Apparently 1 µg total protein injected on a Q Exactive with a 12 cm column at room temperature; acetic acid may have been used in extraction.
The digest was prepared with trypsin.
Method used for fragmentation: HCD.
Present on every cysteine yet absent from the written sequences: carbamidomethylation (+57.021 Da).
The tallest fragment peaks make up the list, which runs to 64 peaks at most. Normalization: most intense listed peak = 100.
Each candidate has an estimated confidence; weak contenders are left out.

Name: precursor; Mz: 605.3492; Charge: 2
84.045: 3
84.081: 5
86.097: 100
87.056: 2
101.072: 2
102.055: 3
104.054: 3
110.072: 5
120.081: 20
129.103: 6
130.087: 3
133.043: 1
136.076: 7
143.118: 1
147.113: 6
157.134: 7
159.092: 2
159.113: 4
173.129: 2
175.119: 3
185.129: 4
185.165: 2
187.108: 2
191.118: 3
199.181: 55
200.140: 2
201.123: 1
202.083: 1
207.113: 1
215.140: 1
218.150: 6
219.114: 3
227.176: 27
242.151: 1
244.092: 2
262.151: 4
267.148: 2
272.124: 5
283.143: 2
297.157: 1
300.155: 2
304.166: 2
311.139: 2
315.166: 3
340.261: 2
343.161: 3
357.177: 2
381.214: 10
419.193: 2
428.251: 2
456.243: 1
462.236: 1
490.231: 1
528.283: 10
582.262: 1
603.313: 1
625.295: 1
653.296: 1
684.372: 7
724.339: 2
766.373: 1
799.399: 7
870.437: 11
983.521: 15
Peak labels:
147.113	y1 +K
218.150	y2 +A
381.214	y3 +Y
528.283	y4 +F
684.372	y6 +GV
799.399	y7 +D
870.437	y8 +A
983.521	y9 +L
227.176	b2 +LI
340.261	b3 +L
129.103	y1-H2O
130.087	y1-NH3
200.140	y2-H2O
201.123	y2-NH3
199.181	a2
157.134	int. LA-CO
185.129	int. LA
244.092	int. ADG
272.124	int. DGV
283.143	int. FY-CO
300.155	int. LAD
304.166	int. GVF
311.139	int. FY
343.161	int. ADGV
357.177	int. LADG
419.193	int. DGVF
84.081	K-NH3 immonium
86.097	L/I immonium
120.081	F immonium
136.076	Y immonium
Peptide matches: {"LILADGVFYAK": "near certain, 99%"}
Modifications: none; Elemental formula: C59H92N12O15; Precursor error: +2.8 ppm; Bonds covered: 8 of 10; Order taken from the database: G6-V7